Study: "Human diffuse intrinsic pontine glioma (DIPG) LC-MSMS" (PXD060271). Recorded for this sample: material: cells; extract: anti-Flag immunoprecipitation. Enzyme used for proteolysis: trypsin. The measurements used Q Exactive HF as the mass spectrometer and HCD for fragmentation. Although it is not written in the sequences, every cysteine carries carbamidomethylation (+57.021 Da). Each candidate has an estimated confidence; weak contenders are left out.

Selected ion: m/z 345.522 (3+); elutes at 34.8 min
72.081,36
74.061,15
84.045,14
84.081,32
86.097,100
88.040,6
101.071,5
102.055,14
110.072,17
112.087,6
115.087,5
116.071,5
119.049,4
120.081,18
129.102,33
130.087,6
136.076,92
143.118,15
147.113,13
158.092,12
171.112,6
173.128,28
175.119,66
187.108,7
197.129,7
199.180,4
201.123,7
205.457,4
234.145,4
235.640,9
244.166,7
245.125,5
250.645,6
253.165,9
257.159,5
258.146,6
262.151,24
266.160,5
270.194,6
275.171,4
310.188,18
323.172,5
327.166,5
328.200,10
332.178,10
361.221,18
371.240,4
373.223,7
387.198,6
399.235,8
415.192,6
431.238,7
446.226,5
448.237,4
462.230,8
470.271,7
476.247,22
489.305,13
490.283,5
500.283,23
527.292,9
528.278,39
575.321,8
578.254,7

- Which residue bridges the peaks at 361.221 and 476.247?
  Subtraction gives 115.026, which matches the residue mass of aspartate (D) (115.027).

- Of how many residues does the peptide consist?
  Peptide length = 9 residues.

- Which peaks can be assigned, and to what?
  175.119: y_1 +R
262.151: y_2 +S
361.221: y_3 +V
476.247: y_4 +D
446.226: b_4
158.092: y_1-NH3
245.125: y_2-NH3
74.061: a_1
72.081: imm(V)
84.045: imm(E-H2O)
84.081: imm(K-NH3)
86.097: imm(L/I)
88.040: imm(D)
102.055: imm(E)
112.087: imm(R-NH3)

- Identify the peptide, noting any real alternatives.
    TKESLDVSR 99%

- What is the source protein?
  Prolyl 3-hydroxylase 1 (P3H1, Q32P28), residues 436 to 444.

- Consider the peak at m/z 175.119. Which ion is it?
  m/z 175.119 = y_1; the last residue (R), charge 1+.